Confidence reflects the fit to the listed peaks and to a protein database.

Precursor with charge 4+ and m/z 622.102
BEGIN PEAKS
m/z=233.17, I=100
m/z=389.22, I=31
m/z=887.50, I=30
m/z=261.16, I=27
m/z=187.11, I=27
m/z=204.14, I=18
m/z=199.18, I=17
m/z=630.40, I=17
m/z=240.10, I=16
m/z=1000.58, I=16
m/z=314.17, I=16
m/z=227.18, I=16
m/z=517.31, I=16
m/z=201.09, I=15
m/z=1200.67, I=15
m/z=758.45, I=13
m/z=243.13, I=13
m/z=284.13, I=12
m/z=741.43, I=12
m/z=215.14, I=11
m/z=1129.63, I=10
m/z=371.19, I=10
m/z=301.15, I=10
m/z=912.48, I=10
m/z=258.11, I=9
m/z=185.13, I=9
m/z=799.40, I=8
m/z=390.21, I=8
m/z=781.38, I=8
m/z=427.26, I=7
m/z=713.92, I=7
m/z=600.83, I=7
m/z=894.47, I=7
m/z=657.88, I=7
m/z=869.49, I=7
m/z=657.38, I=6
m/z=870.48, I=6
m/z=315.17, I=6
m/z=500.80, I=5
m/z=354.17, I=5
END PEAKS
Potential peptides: {"FLEQQNK(+58.01)ILLAELEQLKGQGK": "65%"}
Neutral mass: 2484.379 Da
Peak identities: 185.13 = int(LA) | 187.11 = y2-17 | 199.18 = int(IL-28) | 201.09 = int(AE) | 204.14 = y2 | 215.14 = int(LE-28) | 227.18 = int(IL) | 233.17 = a2 | 240.10 = int(EQ-18) | 243.13 = int(LE) | 258.11 = int(EQ) | 261.16 = b2 | 301.15 = int(NK(+58.01)) | 314.17 = int(LAE) | 315.17 = y3-17 | 371.19 = int(LEQ) | 389.22 = y4 | 427.26 = int(LLAE) | 500.80 = y9^2 | 517.31 = y5 | 600.83 = y11^2 | 630.40 = y6 | 657.38 = y12^2 | 657.88 = y12^2 iso1 | 713.92 = y13^2 | 741.43 = y7-17 | 758.45 = y7 | 869.49 = y8-18 | 870.48 = y8-17 | 887.50 = y8 | 1000.58 = y9 | 1129.63 = y10 | 1200.67 = y11

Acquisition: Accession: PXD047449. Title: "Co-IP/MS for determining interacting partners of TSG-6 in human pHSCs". The analysed material came from Homo sapiens. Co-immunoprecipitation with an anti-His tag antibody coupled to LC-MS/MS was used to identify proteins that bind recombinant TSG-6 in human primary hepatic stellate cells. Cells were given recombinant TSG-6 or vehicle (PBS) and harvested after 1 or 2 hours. Sample details: material: primary hepatic stellate cells; treatment: recombinant His-tagged TSG-6; time: 2 h; extract: anti-His tag co-immunoprecipitation. Digest: trypsin. Recorded with HCD fragmentation (instrument: Orbitrap Fusion).